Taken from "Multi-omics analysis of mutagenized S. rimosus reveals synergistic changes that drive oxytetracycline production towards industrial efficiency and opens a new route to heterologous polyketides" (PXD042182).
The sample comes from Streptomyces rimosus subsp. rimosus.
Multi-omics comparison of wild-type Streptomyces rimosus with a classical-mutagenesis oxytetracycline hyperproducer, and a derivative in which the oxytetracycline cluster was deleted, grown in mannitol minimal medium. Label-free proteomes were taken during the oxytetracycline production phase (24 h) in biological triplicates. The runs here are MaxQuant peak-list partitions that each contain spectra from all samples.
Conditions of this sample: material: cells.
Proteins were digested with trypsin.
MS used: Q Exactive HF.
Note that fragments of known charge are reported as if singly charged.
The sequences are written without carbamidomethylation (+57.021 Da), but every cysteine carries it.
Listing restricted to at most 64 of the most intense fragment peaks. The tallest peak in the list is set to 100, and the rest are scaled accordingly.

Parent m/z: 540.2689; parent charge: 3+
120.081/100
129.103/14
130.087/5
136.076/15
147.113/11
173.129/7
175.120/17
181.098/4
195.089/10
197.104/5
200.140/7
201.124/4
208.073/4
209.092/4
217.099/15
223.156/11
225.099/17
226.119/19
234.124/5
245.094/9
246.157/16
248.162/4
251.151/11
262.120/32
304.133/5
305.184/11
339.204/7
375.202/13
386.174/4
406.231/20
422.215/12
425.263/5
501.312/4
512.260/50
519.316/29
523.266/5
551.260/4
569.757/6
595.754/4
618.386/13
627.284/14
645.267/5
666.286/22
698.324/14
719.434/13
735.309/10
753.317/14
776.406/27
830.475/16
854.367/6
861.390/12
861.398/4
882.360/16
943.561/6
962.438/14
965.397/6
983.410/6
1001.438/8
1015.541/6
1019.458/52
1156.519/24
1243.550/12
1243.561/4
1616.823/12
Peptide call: EPGREDSETVLTGTK
Match confidence: 99%
Theoretical neutral mass: 1617.7846 Da; Precursor error: +0.2 ppm; Share of listed intensity explained: 23%; Backbone bonds with an ion: 7 of 14; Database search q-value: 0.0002; From protein: Dihydroorotase (pyrC, A0ABY3ZA97); Protein's organism: Streptomyces rimosus; Measured neutral mass: 1617.785 Da; Residues whose order the peaks leave open: E1-E8
Fragment annotation:
129.10: y1-H2O
130.09: y1-NH3
147.11: y1
209.09: b2-H2O
248.16: y2
305.18: y3
406.23: y4
422.22: b4-H2O
519.32: y5
551.26: b5-H2O
618.39: y6
666.29: b6-H2O
719.43: y7
753.32: b7-H2O
882.36: b8-H2O
983.41: b9-H2O